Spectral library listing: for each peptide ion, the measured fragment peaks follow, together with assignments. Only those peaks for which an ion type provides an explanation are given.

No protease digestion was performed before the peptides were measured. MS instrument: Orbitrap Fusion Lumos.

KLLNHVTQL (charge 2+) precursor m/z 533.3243
101.071;11.6 "imm Q" / 110.071;9.7 "imm H" / 132.102;7.4 "y1" / 242.149;33.9 "y2-H2O" / 243.133;28.1 "y2-NH3" / 260.160;17.7 "y2" / 344.180;16.3 "y3-NH3" / 351.177;9.4 "NHV internal" /
355.269;7.9 "b3" / 361.207;15.8 "y3" / 365.192;12.6 "LNH internal" / 451.301;8.1 "b4-H2O" / 452.285;8.5 "b4-NH3" / 464.260;20.7 "LNHV internal" / 478.276;6.6 "LLNH internal" / 524.318;14.7 "precursor-H2O^2+" /
589.344;14.3 "b5-NH3" / 597.334;12.9 "y5" / 606.371;67.9 "b5" / 677.445;28.5 "a6" / 688.414;18.1 "b6-NH3" / 693.363;17.7 "y6-H2O" / 705.439;85.6 "b6" / 711.375;14.5 "y6" /
788.479;56.8 "b7-H2O" / 806.491;100.0 "b7" / 824.460;34.7 "y7" / 906.547;19.6 "a8" / 916.536;54.0 "b8-H2O" / 917.516;28.1 "b8-NH3" / 934.546;98.9 "b8" / 937.546;30.4 "y8"
Posterior probability: 99%

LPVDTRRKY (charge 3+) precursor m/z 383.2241
136.075;3.2 "imm Y" / 169.133;6.9 "PV-CO internal" / 182.081;1.3 "y1" / 197.128;2.0 "PV internal" / 312.154;5.0 "PVD internal" / 508.783;1.9 "y8-H2O^2+" / 542.350;5.3 "TRRK internal" / 706.398;8.7 "y5-NH3" /
723.423;48.7 "y5" / 821.425;11.8 "y6-NH3" / 838.448;9.7 "y6" / 920.492;9.0 "y7-NH3" / 937.513;28.7 "y7" / 1017.545;13.1 "y8-NH3" / 1034.570;100.0 "y8"
Posterior probability: 99%

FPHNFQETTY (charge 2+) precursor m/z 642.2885
102.055;6.4 "imm E" / 110.071;14.0 "imm H" / 120.081;38.7 "imm F" / 136.075;48.0 "imm Y" / 175.107;14.4 "TT-CO internal" / 182.081;87.6 "y1" / 185.091;22.3 "TT-H2O internal" / 203.102;21.4 "TT internal" /
213.087;7.9 "ET-H2O internal" / 217.133;7.3 "a2" / 231.096;4.6 "ET internal" / 235.118;10.2 "PH internal" / 245.127;11.0 "b2" / 252.108;22.7 "HN internal" / 258.107;4.4 "QE internal" / 265.117;15.4 "y2-H2O" /
283.128;94.8 "y2" / 364.176;11.9 "b3-H2O" / 377.669;7.7 "b6-NH3^2+" / 382.186;18.3 "b3" / 384.174;4.0 "y3" / 399.176;9.9 "HNF internal" / 442.189;10.6 "b7-NH3^2+" / 468.235;4.7 "a4" /
479.205;6.0 "b4-NH3" / 496.228;24.8 "b4" / 519.218;5.4 "NFQE internal" / 527.235;25.8 "HNFQ internal" / 624.284;19.4 "PHNFQ internal" / 626.270;3.7 "b5-NH3" / 743.361;4.8 "a6" / 753.329;33.9 "PHNFQE internal" /
771.355;79.0 "b6" / 872.402;19.6 "a7" / 882.387;6.5 "b7-H2O" / 883.371;11.2 "b7-NH3" / 900.396;99.3 "b7" / 973.451;15.5 "a8" / 983.434;100.0 "b8-H2O" / 1001.444;73.7 "b8" /
1074.490;7.2 "a9" / 1084.479;72.5 "b9-H2O" / 1102.492;29.3 "b9"
Posterior probability: 99%

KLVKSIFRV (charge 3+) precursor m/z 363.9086
101.107;1.9 "a1" / 120.081;22.0 "imm F" / 173.128;15.5 "SI-CO internal" / 185.164;20.6 "LV-CO internal" / 201.123;2.4 "SI internal" / 213.159;3.4 "LV internal" / 224.175;2.1 "b2-H2O" / 225.159;13.3 "b2-NH3" /
228.170;9.0 "VK internal" / 242.185;1.9 "b2" / 257.160;5.0 "y2-NH3" / 274.186;5.4 "y2" / 304.176;2.8 "FR internal" / 313.259;2.0 "a3" / 315.201;2.0 "VKS internal" / 323.243;4.0 "b3-H2O" /
324.227;5.4 "b3-NH3" / 341.253;6.4 "b3" / 366.231;2.0 "y6-H2O^2+" / 404.226;4.3 "y3-NH3" / 421.254;77.8 "y3" / 424.769;2.5 "y7^2+" / 428.285;7.8 "LVKS internal" / 452.322;1.1 "b4-NH3" /
469.348;1.8 "b4" / 504.290;5.2 "SIFR internal" / 534.338;32.5 "y4" / 539.352;5.0 "b5-NH3" / 603.360;9.0 "y5-H2O" / 621.370;100.0 "y5" / 731.456;3.4 "y6-H2O" / 732.441;12.5 "y6-NH3" /
749.465;81.4 "y6" / 830.520;3.5 "y7-H2O" / 848.532;9.3 "y7" / 961.617;6.6 "y8"
Posterior probability: 99%

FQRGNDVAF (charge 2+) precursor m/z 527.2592
120.081;17.1 "imm F" / 166.086;25.9 "y1" / 187.107;2.8 "DV-CO internal" / 215.102;1.1 "DV internal" / 237.123;14.2 "y2" / 432.234;1.8 "b3" / 603.297;3.3 "b5" / 700.315;1.6 "b6-H2O" /
701.300;5.6 "b6-NH3" / 718.325;100.0 "b6" / 778.380;2.5 "y7" / 789.398;33.1 "a7" / 817.393;42.7 "b7" / 860.436;14.5 "a8" / 888.430;35.2 "b8" / 906.441;1.0 "y8"
Posterior probability: 99%

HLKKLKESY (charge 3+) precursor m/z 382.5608
102.055;2.3 "imm E" / 110.071;87.3 "imm H" / 136.075;100.0 "imm Y" / 182.081;46.1 "y1" / 199.071;2.6 "ES-H2O internal" / 217.081;4.0 "ES internal" / 223.155;64.6 "a2" / 240.134;8.3 "KE-H2O internal" /
242.185;19.5 "LK internal" / 245.168;3.1 "b4-H2O^2+" / 251.102;3.6 "y2-H2O" / 251.149;58.7 "b2" / 257.196;8.6 "KK internal" / 258.144;2.4 "KE internal" / 269.112;9.0 "y2" / 345.176;3.4 "KES internal" /
353.217;3.9 "LKE-H2O internal" / 370.280;10.6 "LKK internal" / 371.228;7.5 "LKE internal" / 379.244;6.1 "b3" / 458.260;3.6 "LKES internal" / 483.363;5.2 "LKKL internal" / 490.310;5.0 "b4-NH3" / 498.374;3.5 "KKLK internal" /
507.337;26.8 "b4" / 508.238;2.2 "y4-H2O" / 526.249;16.0 "y4" / 592.428;8.6 "a5" / 602.413;13.3 "b5-H2O" / 620.422;16.0 "b5" / 621.322;2.7 "y5-H2O" / 639.333;10.4 "y5" /
748.519;18.4 "b6" / 767.428;8.4 "y6" / 849.565;2.8 "a7" / 859.549;23.4 "b7-H2O" / 877.559;14.5 "b7" / 936.594;4.0 "a8" / 946.579;13.1 "b8-H2O" / 964.590;28.1 "b8" /
1008.600;3.6 "y8" / 1145.662;25.8 "precursor"
Posterior probability: 99%